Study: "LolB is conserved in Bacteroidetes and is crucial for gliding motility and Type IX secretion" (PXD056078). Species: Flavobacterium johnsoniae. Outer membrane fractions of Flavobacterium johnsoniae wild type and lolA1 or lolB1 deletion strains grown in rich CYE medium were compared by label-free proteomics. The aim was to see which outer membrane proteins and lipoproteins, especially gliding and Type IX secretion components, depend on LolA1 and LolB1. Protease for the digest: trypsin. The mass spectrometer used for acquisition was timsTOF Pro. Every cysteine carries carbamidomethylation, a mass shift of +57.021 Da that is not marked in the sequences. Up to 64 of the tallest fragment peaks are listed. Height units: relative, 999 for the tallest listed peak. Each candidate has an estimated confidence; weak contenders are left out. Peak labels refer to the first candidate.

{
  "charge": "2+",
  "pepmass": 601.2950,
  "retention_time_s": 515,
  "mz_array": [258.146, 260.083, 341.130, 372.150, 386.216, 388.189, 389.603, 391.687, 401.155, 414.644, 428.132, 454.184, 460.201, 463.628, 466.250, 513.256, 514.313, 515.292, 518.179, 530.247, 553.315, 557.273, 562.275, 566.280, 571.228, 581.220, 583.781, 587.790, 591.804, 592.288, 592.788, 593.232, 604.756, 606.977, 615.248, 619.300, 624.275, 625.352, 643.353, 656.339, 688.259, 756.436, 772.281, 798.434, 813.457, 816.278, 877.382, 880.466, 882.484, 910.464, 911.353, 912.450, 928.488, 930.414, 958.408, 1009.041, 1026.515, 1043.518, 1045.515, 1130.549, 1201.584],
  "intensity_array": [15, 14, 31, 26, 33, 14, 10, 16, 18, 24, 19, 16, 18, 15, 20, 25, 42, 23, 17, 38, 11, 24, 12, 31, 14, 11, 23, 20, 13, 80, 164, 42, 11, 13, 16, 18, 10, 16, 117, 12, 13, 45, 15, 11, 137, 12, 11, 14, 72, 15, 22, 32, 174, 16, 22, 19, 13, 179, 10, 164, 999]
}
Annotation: [(386.22, "y3"), (514.31, "y4"), (643.35, "y5"), (756.44, "y6"), (813.46, "y7"), (928.49, "y8"), (1043.52, "y9"), (1130.55, "y10"), (930.41, "b9"), (625.35, "y5-H2O"), (910.46, "y8-H2O"), (513.26, "y9-H2O++"), (557.27, "y10-NH3++"), (592.29, "precursor-H2O++"), (592.79, "precursor-NH3++"), (1201.58, "precursor")]
Assignment: ASDN(+0.98)GIEKNPR
Reliability: 99%
PTMs: deamidation on N4
Molecular formula: C48H80N16O20
Backbone bonds with an ion: 9 of 10
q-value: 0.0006
Precursor neutral mass: 1200.575 Da